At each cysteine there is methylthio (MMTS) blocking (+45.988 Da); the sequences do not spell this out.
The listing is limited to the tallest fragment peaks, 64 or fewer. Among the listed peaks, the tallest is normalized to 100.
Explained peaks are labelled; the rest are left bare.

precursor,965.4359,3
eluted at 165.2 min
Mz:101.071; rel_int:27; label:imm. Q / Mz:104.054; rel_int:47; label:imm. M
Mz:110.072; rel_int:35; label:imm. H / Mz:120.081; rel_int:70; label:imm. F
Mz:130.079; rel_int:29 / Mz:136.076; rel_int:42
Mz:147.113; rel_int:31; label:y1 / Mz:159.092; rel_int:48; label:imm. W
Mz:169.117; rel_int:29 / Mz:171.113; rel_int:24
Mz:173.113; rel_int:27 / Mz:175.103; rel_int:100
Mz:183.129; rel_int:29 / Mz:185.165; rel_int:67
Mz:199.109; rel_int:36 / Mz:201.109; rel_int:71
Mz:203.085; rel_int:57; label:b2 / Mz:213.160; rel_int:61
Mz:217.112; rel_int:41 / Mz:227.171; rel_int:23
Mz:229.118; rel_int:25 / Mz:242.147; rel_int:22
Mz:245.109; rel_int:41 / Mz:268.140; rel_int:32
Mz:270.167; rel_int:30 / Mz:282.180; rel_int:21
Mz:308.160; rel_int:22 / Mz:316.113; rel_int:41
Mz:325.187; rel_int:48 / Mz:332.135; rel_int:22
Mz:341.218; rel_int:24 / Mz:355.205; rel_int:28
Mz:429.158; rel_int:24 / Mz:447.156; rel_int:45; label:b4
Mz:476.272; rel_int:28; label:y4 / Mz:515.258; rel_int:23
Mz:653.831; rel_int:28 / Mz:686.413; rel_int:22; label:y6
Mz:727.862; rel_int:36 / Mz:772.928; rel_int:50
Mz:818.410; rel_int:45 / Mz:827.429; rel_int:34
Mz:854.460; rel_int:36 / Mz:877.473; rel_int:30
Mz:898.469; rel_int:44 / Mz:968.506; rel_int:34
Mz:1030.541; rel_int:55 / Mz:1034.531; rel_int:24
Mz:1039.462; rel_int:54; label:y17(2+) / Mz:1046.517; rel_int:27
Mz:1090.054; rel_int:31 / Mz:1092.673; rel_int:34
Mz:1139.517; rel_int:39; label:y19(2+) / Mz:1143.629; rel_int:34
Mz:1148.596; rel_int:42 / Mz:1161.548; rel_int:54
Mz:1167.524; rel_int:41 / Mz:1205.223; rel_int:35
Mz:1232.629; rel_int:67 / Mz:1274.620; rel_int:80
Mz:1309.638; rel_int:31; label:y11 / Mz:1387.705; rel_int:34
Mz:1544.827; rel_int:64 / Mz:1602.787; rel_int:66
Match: MAEDLGSLGCFWTQGEWHNPLSLEK
Match confidence: 0.90
Modifications: only the fixed ones
Precursor error: -0.5 ppm
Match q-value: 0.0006
Order not fixed by the main ion series: M1-A2, E3-D4, L5-G6, S7-L8, G9-Q14, G15-N19, P20-L21, S22-E24

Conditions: Origin (species): Gallus gallus. Experimental condition: strain: specific-pathogen-free White Leghorn; material: spleen; time: 4 days post-infection. Proteolysis: trypsin. Instrument of acquisition: Q Exactive.